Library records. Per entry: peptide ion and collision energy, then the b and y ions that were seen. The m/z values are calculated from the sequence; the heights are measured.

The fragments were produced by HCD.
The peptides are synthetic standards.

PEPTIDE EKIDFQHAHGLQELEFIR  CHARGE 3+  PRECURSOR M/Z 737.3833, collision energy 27
977.003 <999> y16^2
920.460 <801> y15^2
725.383 <438> y12^2
862.947 <378> y14^2
621.336 <266> y10^2
1104.605 <253> y9
371.229 <248> b3
934.499 <198> y7
806.441 <190> y6
677.398 <135> y5
656.854 <133> y11^2
258.145 <121> b2
553.773 <115> b9^2
638.825 <107> b11^2
789.413 <104> y13^2
175.119 <101> y1
1241.664 <100> y10
486.256 <95> b4
435.271 <94> y3
564.314 <87> y4
702.855 <73> b12^2
969.479 <62> b8
1047.583 <56> y8
767.376 <55> b13^2
582.283 <52> b10^2
1312.701 <34> y11
823.918 <33> b14^2
888.439 <33> b15^2
898.442 <31> b7
961.973 <23> b16^2
288.203 <21> y2
761.383 <19> b6
467.753 <17> y7^2
485.243 <16> b8^2
633.324 <15> b5
449.725 <13> b7^2
1018.515 <13> b17^2
1041.050 <9> y17^2
1276.643 <8> b11
1449.760 <7> y12
552.806 <6> y9^2

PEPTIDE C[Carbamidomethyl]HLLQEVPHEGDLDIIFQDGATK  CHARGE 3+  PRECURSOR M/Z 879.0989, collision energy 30
878.920 <999> b15^2
298.097 <857> b2
878.431 <594> y16^2
411.181 <546> b3
880.435 <433> b7
822.378 <285> b14^2
766.373 <279> y7
1113.058 <236> y20^2
376.219 <218> y4
781.366 <210> b6
524.265 <203> b4
829.905 <155> y15^2
1169.600 <152> y21^2
992.541 <146> y9
708.322 <137> b12^2
935.462 <137> b16^2
1107.568 <133> y10
1392.701 <133> y13
557.777 <121> b9^2
248.160 <104> y2
491.246 <98> y5
619.305 <98> y6
147.113 <96> y1
764.864 <95> b13^2
622.298 <93> b10^2
1056.516 <90> y19^2
652.324 <89> b5
927.965 <87> y17^2
1220.652 <77> y11
1756.832 <75> b15
1521.743 <74> y14
1755.855 <70> y16
1008.996 <24> b17^2
319.198 <18> y3

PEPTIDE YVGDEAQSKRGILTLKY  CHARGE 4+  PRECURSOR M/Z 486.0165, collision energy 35
182.081 <999> y1
310.176 <643> y2
560.309 <566> y15^3
689.414 <390> y12^2
839.960 <381> y15^2
263.139 <340> b2
753.936 <257> y13^2
653.896 <246> y11^2
589.866 <194> y10^2
541.302 <185> y14^3
502.959 <122> y13^3
459.945 <122> y12^3
811.449 <96> y14^2
524.308 <94> y4
637.392 <73> y5
423.260 <68> y3
593.332 <62> y16^3
482.303 <38> y8^2
546.350 <37> y9^2
320.160 <33> b3
564.230 <29> b5

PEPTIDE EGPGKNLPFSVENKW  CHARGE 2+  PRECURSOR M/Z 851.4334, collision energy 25
758.401 <999> y13^2
1006.499 <982> y8
696.367 <919> b7
786.912 <734> y14^2
749.388 <533> b14^2
447.235 <511> y3
333.192 <485> y2
576.278 <457> y4
1126.589 <274> b11
1233.626 <267> y10
762.378 <266> y6
1255.632 <250> b12
940.489 <214> b9
1119.583 <161> y9
1369.675 <161> b13
675.346 <143> y5
583.283 <139> b6
469.241 <116> b5
1027.521 <95> b10
909.446 <79> y7
341.146 <76> b4
628.320 <72> b12^2
514.264 <68> b10^2
205.097 <65> y1
793.420 <64> b8
685.341 <62> b13^2
681.364 <55> y11^2
1361.721 <36> y11
1418.743 <29> y12
563.798 <27> b11^2
397.214 <23> b8^2
284.124 <23> b3
187.071 <19> b2
709.875 <14> y12^2
1497.770 <11> b14
455.227 <10> y7^2

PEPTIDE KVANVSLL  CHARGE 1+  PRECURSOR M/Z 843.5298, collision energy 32
512.319 <999> b5
712.435 <719> b7
599.351 <472> b6
299.208 <197> b3
413.251 <182> b4
332.218 <75> y3
228.171 <69> b2
245.186 <48> y2
616.366 <45> y6
431.286 <35> y4
545.329 <27> y5
715.435 <11> y7

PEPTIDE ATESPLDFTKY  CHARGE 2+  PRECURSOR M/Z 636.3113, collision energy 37
173.092 <999> b2
310.176 <723> y2
182.081 <447> y1
558.292 <351> y4
411.224 <290> y3
673.319 <209> y5
883.456 <126> y7
302.135 <117> b3
389.167 <93> b4
786.403 <79> y6
970.488 <71> y8

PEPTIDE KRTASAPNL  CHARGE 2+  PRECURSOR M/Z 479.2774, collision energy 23
413.730 <999> b8^2
615.357 <862> b6
414.235 <851> y4
343.198 <709> y3
356.709 <298> b7^2
826.453 <122> b8
544.320 <60> b5
246.145 <51> y2
132.102 <51> y1
712.410 <29> b7
285.203 <21> b2
829.453 <21> y8
308.182 <18> b6^2
673.352 <13> y7
501.267 <8> y5

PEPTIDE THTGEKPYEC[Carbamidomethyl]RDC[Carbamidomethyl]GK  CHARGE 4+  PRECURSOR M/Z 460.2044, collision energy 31
592.745 <999> y9^2
533.901 <533> y13^3
239.114 <500> b2
395.499 <420> y9^3
544.218 <322> y8^2
364.165 <239> y3
398.165 <166> y6^2
526.226 <121> b5
462.687 <92> y7^2
500.219 <91> y12^3
656.792 <78> y10^2
340.162 <70> b3
579.587 <68> y14^3
147.113 <65> y1
204.134 <62> y2
924.366 <56> y7
795.324 <50> y6
397.183 <46> b4
749.824 <45> y12^2
564.568 <44> b14^3
1087.430 <41> y8
492.217 <36> b12^3
654.321 <33> b6
438.197 <32> y10^3
479.192 <25> y4
1184.482 <17> y9

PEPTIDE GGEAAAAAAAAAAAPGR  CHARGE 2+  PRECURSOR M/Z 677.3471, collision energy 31
826.453 <999> y10
897.490 <925> y11
755.416 <903> y9
968.527 <707> y12
684.379 <705> y8
613.342 <506> y7
329.193 <482> y3
542.305 <394> y6
400.230 <359> y4
528.241 <343> b7
599.278 <342> b8
457.204 <330> b6
315.130 <281> b4
670.315 <279> b9
471.267 <276> y5
386.167 <274> b5
1039.564 <249> y13
741.353 <219> b10
244.093 <178> b3
812.390 <169> b11
883.427 <107> b12
954.464 <59> b13
1110.601 <47> y14
175.119 <45> y1
115.050 <39> b2
1025.501 <11> b14
232.140 <10> y2